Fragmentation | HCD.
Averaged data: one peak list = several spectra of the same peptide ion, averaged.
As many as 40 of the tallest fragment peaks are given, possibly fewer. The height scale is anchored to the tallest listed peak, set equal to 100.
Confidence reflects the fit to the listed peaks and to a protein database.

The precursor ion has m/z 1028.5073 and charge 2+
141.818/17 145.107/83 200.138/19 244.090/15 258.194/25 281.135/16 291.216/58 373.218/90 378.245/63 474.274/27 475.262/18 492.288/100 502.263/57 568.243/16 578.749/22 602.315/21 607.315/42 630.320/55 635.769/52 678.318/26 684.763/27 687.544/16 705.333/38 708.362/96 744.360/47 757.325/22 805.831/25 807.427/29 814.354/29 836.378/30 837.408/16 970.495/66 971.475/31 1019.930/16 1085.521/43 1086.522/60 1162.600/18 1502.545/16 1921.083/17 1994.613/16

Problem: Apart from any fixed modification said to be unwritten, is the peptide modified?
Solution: Yes, the peptide carries an iTRAQ 4-plex tag on the N-terminus and an iTRAQ 4-plex tag on K15.

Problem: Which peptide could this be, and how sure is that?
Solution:
1) [iTRAQ4plex]-IDEQNNLDYVTDNSK[iTRAQ4plex] - 99%

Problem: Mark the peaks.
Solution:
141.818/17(?) 145.107/83(intact tag) 200.138/19(?) 244.090/15(?) 258.194/25(b1) 281.135/16(?) 291.216/58(y1) 373.218/90(b2) 378.245/63(y2) 474.274/27(a3) 475.262/18(y3-NH3) 492.288/100(y3) 502.263/57(b3) 568.243/16(?) 578.749/22(?) 602.315/21(?) 607.315/42(y4) 630.320/55(b4) 635.769/52(?) 678.318/26(?) 684.763/27(?) 687.544/16(?) 705.333/38(y11-NH3²⁺) 708.362/96(y5) 744.360/47(b5) 757.325/22(?) 805.831/25(?) 807.427/29(y6) 814.354/29(?) 836.378/30(?) 837.408/16(?) 970.495/66(y7) 971.475/31(b7) 1019.930/16(?) 1085.521/43(y8) 1086.522/60(b8) 1162.600/18(?) 1502.545/16(?) 1921.083/17(?) 1994.613/16(?)